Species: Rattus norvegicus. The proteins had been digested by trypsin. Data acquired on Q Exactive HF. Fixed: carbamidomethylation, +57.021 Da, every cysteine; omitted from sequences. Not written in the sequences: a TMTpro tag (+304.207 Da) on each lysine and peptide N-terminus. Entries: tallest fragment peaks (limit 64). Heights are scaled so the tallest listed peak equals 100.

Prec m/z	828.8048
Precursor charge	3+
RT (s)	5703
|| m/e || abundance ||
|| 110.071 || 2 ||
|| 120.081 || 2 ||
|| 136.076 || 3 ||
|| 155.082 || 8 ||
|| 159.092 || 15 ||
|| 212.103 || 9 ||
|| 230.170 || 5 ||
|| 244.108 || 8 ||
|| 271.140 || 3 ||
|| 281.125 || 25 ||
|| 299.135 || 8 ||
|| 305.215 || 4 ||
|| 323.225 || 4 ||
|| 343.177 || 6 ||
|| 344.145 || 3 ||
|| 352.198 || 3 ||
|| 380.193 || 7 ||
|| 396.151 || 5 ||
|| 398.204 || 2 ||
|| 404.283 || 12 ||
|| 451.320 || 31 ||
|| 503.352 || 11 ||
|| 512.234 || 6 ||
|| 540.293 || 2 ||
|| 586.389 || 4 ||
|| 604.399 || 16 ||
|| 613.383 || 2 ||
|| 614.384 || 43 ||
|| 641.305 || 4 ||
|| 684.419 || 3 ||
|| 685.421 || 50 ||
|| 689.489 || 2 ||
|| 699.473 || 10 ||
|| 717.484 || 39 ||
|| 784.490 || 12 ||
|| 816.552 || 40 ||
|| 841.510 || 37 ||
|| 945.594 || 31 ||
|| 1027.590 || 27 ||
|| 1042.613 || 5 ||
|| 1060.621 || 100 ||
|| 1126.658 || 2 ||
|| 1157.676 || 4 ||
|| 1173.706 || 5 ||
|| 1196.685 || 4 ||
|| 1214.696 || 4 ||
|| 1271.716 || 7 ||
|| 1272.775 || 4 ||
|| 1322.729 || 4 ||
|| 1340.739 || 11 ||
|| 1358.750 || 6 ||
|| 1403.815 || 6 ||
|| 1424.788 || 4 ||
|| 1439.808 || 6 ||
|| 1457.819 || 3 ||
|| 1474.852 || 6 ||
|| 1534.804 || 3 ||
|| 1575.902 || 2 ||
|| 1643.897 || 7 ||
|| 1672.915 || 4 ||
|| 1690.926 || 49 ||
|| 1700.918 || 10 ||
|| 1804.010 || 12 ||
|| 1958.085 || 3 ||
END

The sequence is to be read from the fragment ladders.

The uncharged mass of the precursor at m/z 828.8048 (3+) is 2483.393 Da.

From the C-terminus, the y series, with water plus one proton (19.018) as its origin:
y1 451.320: +432.302 = K(+304.21)
y2 614.384: +163.064 = Y
y3 685.421: +71.037 = A
y4 784.490: +99.069 = V
y5 841.510: +57.020 = G
y6 1027.590: +186.080 = W
y7 1126.658: +99.068 = V
y? 1424.788: +298.130 = a stretch of undetermined residues
Whole peptide (MH+) minus the last y ion: 1059.61 = a stretch of undetermined residues

b ions, from the N-terminus, starting at a proton (1.007):
b1 404.283: +403.276 = V with the terminal +304.21
b2 503.352: +99.069 = V
b3 604.399: +101.047 = T
b4 717.484: +113.085 = L/I
b5 816.552: +99.068 = V
b6 945.594: +129.042 = E
b7 1060.621: +115.027 = D
b8 1157.676: +97.055 = P
b9 1214.696: +57.020 = G
b10 1271.716: +57.020 = G
b11 1358.750: +87.034 = S
b12 1457.819: +99.069 = V
b13 1643.897: +186.078 = W
b14 1700.918: +57.021 = G

VVTLVEDPGGSVWGVAYK matches; calculated mass 2483.392 Da. The masses do not tell L from I, so that choice is not read from the ladders.

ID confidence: near certain, 99%
Peak labels: 136.076 imm Y, 155.082 int. PG, 159.092 imm W, 212.103 int. PGG, 244.108 int. WG, 299.135 int. PGGS, 305.215 tag ion, 343.177 int. VWG, 344.145 int. VED, 398.204 int. PGGSV, 404.283 b1, 451.320 y1, 503.352 b2, 586.389 b3-H2O, 604.399 b3, 614.384 y2, 685.421 y3, 689.489 a4, 699.473 b4-H2O, 717.484 b4, 784.490 y4, 816.552 b5, 841.510 y5, 945.594 b6, 1027.590 y6, 1042.613 b7-H2O, 1060.621 b7, 1126.658 y7, 1157.676 b8, 1196.685 b9-H2O, 1214.696 b9, 1271.716 b10, 1340.739 b11-H2O, 1358.750 b11, 1424.788 y11, 1439.808 b12-H2O, 1457.819 b12, 1643.897 b13, 1672.915 a14, 1700.918 b14